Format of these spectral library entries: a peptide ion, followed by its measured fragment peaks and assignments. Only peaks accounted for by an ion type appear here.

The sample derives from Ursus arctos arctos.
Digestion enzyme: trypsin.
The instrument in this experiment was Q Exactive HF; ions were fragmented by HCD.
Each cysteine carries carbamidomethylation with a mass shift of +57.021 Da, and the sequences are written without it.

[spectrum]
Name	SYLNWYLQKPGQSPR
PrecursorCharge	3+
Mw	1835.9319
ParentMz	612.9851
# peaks
picco 136.0759: 23 [immonium Y]
picco 159.0918: 11 [immonium W]
picco 175.1197: 4 [y1]
picco 200.1399: 4 [internal LN-CO]
picco 223.1081: 94 [a2]
picco 228.1346: 10 [internal LN]
picco 242.1505: 6 [internal LQ]
picco 249.1599: 7 [internal YL-CO]
picco 251.1028: 31 [b2]
picco 257.1606: 2 [internal QK]
picco 272.1710: 4 [y2]
picco 273.1350: 8 [internal NW-CO]
picco 277.1549: 4 [internal YL]
picco 301.1295: 10 [internal NW]
picco 321.1725: 5 [y6^2]
picco 322.1550: 6 [internal WY-CO]
picco 350.1508: 6 [internal WY]
picco 359.2025: 3 [y3]
picco 364.1868: 3 [b3]
picco 385.2184: 5 [y7^2]
picco 405.2139: 2 [internal YLQ]
picco 414.2162: 7 [internal LNW]
picco 440.2440: 2 [y8-H2O^2]
picco 440.7389: 5 [y8-NH3^2]
picco 463.2344: 2 [internal WYL]
picco 464.1918: 10 [internal NWY]
picco 505.7922: 5 [y9^2]
picco 544.2843: 7 [y5]
picco 577.2786: 4 [internal YLNW]
picco 587.3256: 14 [y10^2]
picco 624.3090: 4 [y6-NH3]
picco 641.3376: 100 [y6]
picco 671.8472: 2 [y11-NH3^2]
picco 680.3622: 10 [y11^2]
picco 737.3840: 11 [y12^2]
picco 769.4329: 23 [y7]
picco 785.4096: 2 [y13-NH3^2]
picco 785.9182: 3 [y13-NH3^2 isotope]
picco 793.9287: 8 [y13^2]
picco 879.4769: 3 [y8-H2O]
picco 897.4933: 21 [y8]
picco 1010.5735: 22 [y9]
picco 1173.6360: 11 [y10]
Match probability: 0.99